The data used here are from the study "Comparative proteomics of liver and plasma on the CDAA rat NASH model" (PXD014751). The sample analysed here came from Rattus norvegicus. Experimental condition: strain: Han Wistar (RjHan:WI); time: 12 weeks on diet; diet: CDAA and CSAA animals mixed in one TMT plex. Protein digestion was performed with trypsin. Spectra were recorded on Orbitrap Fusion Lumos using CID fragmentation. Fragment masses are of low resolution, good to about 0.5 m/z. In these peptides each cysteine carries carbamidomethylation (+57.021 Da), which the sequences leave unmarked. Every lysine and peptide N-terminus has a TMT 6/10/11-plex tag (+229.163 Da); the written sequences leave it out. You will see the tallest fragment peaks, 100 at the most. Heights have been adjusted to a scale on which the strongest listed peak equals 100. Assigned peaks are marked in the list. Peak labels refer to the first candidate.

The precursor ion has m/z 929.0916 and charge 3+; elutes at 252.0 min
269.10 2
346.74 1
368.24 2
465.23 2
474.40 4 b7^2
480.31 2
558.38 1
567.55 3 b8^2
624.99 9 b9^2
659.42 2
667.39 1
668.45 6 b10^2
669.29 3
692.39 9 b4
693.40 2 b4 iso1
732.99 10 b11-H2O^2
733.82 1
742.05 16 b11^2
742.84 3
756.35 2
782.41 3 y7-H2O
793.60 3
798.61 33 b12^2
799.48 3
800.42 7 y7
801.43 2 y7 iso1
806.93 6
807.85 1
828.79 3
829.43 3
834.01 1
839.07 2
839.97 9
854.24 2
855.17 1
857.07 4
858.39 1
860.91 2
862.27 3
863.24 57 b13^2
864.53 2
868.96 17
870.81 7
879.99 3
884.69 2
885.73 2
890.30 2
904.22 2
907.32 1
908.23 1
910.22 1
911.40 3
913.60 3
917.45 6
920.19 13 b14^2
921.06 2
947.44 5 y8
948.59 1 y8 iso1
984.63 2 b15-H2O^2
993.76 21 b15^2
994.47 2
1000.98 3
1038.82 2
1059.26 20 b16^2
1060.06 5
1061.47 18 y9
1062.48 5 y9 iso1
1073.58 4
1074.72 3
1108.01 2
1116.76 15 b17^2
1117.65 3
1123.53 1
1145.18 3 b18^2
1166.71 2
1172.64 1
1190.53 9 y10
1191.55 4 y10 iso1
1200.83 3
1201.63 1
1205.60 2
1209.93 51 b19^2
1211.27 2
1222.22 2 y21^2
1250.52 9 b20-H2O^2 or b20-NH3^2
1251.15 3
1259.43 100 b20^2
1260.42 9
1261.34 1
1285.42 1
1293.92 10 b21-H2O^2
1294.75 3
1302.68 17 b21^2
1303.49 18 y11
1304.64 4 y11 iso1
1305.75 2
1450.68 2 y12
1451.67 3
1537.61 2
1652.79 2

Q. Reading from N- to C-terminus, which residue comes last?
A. Y, that is, tyrosine.

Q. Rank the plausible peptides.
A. LHPDPGTWDSFLENFMDGEVSY
Estimated probability: 99%
Alternative assignments: none close

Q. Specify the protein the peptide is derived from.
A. Sulfotransferase 1A1 (Sult1a1, P17988), residues 144 to 165.